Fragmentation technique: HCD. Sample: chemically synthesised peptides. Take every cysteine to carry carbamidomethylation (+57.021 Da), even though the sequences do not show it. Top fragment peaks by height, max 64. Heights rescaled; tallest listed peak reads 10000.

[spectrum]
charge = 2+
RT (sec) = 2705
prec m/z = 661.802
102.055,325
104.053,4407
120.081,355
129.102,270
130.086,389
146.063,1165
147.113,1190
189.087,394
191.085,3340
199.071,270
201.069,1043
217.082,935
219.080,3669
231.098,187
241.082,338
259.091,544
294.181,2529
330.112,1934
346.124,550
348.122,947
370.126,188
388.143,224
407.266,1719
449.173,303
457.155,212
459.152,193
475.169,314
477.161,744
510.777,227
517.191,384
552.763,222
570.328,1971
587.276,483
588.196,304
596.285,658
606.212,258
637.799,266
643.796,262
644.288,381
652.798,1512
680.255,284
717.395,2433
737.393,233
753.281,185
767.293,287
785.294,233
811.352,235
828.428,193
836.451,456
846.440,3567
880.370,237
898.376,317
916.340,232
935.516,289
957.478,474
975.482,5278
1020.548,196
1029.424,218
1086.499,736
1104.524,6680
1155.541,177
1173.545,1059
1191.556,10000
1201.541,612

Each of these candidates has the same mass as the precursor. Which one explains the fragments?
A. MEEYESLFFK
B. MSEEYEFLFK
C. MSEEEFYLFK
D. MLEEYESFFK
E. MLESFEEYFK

Answer: C

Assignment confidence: 99%
Annotated peaks:
y1	147.113
y2	294.181
y3	407.266
y4	570.328
y5	717.395
y6	846.440
y7	975.482
y8	1104.524
y8(2+)	552.763
y9	1191.556
y9(2+)	596.285
b2	219.080
b3	348.122
b4	477.161
b5	606.212
b6	753.281
b7	916.340
b8	1029.424
y1-H2O	129.102
y1-NH3	130.086
y6-H2O	828.428
y7-H2O	957.478
y9-H2O	1173.545
y9-H2O(2+)	587.276
b2-H2O	201.069
b3-H2O	330.112
b4-H2O	459.152
b5-H2O	588.196
a2	191.085
a4	449.173
p-H2O(2+)	652.798
internal SE-CO	189.087
internal SE-H2O	199.071
internal SE	217.082
internal EE-CO	231.098
internal EE-H2O	241.082
internal EE	259.091
internal SEE	346.124
internal SEEE	475.169
imm(E)	102.055
imm(M)	104.053
imm(F)	120.081